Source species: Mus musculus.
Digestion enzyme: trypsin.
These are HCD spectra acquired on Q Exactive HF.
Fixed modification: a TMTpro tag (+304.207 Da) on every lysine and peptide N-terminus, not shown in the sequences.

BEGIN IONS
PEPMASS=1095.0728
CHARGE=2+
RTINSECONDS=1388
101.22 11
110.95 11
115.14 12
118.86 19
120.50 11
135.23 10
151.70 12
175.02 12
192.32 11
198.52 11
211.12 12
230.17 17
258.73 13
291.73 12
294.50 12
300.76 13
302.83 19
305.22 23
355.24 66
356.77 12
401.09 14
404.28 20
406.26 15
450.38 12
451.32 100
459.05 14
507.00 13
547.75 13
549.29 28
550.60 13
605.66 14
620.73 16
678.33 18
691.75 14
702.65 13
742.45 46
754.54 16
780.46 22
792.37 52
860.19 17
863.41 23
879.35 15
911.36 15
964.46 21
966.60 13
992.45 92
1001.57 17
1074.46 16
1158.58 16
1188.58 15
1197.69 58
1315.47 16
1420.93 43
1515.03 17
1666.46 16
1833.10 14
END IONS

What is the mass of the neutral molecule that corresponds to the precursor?
The neutral mass is 2188.131 Da, from (m/z − 1.00728) × 2.

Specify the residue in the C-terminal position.
Lysine, i.e. K.

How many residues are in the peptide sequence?
The peptide is 14 residues long.

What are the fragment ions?
451.32 y1 +K
742.45 y3 +YQ
1001.57 y6 +GTT
1197.69 y8 +PV
549.29 b2 +ED
678.33 b3 +E
792.37 b4 +N
863.41 b5 +A
992.45 b6 +E
1188.58 b8 +PV
406.26 a1
964.46 a6
305.22 tag ion

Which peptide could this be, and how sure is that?
EDENAEPVGTTYQK
Confidence in the match: 99%

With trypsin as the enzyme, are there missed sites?
No site was missed.

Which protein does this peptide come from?
Drebrin (Dbn1, Q9QXS6), residues 152 to 165.